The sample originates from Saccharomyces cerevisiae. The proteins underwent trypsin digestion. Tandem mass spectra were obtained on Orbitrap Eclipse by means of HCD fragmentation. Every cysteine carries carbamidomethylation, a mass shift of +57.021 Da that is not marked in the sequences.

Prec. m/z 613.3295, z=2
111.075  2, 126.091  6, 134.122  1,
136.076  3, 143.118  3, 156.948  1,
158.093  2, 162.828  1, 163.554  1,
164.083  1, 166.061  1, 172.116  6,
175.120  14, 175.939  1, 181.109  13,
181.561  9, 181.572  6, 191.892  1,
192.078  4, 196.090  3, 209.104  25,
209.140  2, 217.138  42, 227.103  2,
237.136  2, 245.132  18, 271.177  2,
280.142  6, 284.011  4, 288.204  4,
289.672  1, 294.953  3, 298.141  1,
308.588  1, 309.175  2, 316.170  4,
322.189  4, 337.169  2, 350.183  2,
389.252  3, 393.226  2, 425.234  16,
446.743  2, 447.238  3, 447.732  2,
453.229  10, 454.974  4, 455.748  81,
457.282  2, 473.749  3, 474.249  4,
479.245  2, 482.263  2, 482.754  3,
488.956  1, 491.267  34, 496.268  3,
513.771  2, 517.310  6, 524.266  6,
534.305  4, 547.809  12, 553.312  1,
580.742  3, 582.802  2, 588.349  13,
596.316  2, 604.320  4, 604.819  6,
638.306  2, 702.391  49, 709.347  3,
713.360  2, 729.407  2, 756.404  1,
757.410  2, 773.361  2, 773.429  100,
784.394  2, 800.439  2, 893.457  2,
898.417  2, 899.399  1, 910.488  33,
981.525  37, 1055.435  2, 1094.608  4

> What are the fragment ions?
175.120 -> y1 +R; 288.204 -> y2 +I; 389.252 -> y3 +T; 517.310 -> y4 +Q; 588.349 -> y5 +A; 702.391 -> y6 +N; 773.429 -> y7 +A; 910.488 -> y8 +H; 455.748 -> y8(2+); 981.525 -> y9 +A; 491.267 -> y9(2+); 1094.608 -> y10 +L; 547.809 -> y10(2+); 245.132 -> b2 +ML; 316.170 -> b3 +A; 453.229 -> b4 +H; 524.266 -> b5 +A; 638.306 -> b6 +N; 709.347 -> b7 +A; 158.093 -> y1-17; 271.177 -> y2-17; 756.404 -> y7-17; 893.457 -> y8-17; 446.743 -> y8-18(2+); 447.238 -> y8-17(2+); 482.263 -> y9-18(2+); 482.754 -> y9-17(2+); 217.138 -> a2; 425.234 -> a4; 496.268 -> a5; 604.320 -> precursor-18(2+); 604.819 -> precursor-17(2+); 181.109 -> int. AH-28; 209.104 -> int. AH; 280.142 -> int. AHA; 322.189 -> int. LAH; 393.226 -> int. LAHA

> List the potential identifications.
MLAHANAQTIR
ID confidence: 0.99

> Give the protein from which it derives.
Transposon Ty1-DR6 Gag-Pol polyprotein (TY1B-DR6, P0C2I3), residues 601 to 611 (shared; other genes: 30).

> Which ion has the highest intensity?
m/z 773.429 is y7: the last 7 residues (ANAQTIR), charge 1+.

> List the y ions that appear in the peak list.
y1, y2, y3, y4, y5, y6, y7, y8, y9 and y10.

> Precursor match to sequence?
Theoretical m/z = 613.3271, thus error = +3.8 ppm.